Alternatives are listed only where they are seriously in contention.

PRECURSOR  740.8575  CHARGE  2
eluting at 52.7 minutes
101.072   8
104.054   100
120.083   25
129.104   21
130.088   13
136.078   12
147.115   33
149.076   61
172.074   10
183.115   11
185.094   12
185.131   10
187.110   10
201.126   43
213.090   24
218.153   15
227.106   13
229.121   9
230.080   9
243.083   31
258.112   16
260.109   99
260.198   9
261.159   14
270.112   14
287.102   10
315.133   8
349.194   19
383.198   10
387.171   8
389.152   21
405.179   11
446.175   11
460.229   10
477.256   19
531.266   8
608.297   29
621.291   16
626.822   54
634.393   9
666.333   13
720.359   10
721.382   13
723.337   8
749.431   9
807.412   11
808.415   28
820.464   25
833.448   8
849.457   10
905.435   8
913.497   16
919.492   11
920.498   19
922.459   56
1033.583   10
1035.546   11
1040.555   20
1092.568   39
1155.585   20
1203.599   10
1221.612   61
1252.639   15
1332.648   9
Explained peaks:
y1 +K 147.115
y2 +A 218.153
y3 +M 349.194
y4 +Q 477.256
y5 +M 608.297
y6 +L 721.382
y7 +S 808.415
y8 +N 922.459
y9 +I 1035.546
y10 +G 1092.568
y11 +E 1221.612
b2 +MQ 260.109
b3 +E 389.152
b4 +G 446.175
y1-H2O 129.104
y1-NH3 130.088
y2-NH3 201.126
y4-NH3 460.229
y8-NH3 905.435
y11-H2O 1203.599
y12-NH3 1332.648
y12-H2O^2 666.333
b2-NH3 243.083
internal QE 258.112
internal QEG 315.133
Q immonium 101.072
M immonium 104.054
Rank 1: MQEGINSLMQMAK
Chance of being right: 90%
Molecular formula: C60H105N17O20S3; Theoretical neutral mass: 1479.6884 Da; Backbone bonds with an ion: 11 of 12; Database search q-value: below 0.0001; Protein's organism: Leuconostoc gasicomitatum; Measured neutral mass: 1479.700 Da; Order not fixed by the main ion series: M1-Q2

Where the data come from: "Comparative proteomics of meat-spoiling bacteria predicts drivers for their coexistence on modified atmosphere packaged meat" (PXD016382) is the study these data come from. The sample: material: bacterial cells; medium: meat simulation medium; time: exponential growth phase. Peptides were produced with trypsin as the protease. These are HCD spectra acquired on Q Exactive HF-X.